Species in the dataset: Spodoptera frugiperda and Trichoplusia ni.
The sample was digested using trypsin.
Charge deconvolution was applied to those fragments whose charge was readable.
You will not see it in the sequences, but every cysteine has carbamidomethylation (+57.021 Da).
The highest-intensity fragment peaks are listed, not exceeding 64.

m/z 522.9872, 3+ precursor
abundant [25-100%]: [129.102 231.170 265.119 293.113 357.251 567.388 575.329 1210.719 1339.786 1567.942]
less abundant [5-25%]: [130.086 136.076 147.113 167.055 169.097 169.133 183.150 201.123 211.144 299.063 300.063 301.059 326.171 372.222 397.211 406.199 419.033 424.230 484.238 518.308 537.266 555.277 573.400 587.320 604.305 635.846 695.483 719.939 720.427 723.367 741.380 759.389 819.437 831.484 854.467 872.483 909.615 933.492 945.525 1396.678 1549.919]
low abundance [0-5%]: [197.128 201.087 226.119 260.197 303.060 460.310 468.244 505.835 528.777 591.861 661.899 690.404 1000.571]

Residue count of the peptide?
Peptide length = 14 residues.

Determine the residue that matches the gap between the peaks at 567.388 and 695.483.
The two peaks differ by 128.095; this matches lysine (K), residue mass 128.095.

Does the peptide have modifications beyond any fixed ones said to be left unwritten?
No.

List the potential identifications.
KVEAETTLKPIPIK (confidence 0.99)

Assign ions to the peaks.
129.102 [y1-H2O]; 357.251 [y3]; 567.388 [y5]; 1339.786 [y12]; 147.113 [y1]; 872.483 [b8]; 719.939 [y13(2+)]; 130.086 [y1-NH3]; 695.483 [y6]; 759.389 [b7]; 211.144 [b2-NH3]; 741.380 [b7-H2O]; 854.467 [b8-H2O]; 909.615 [y8]; 1000.571 [b9]; 505.835 [y9(2+)]; 260.197 [y2]

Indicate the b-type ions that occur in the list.
b7, b8 and b9.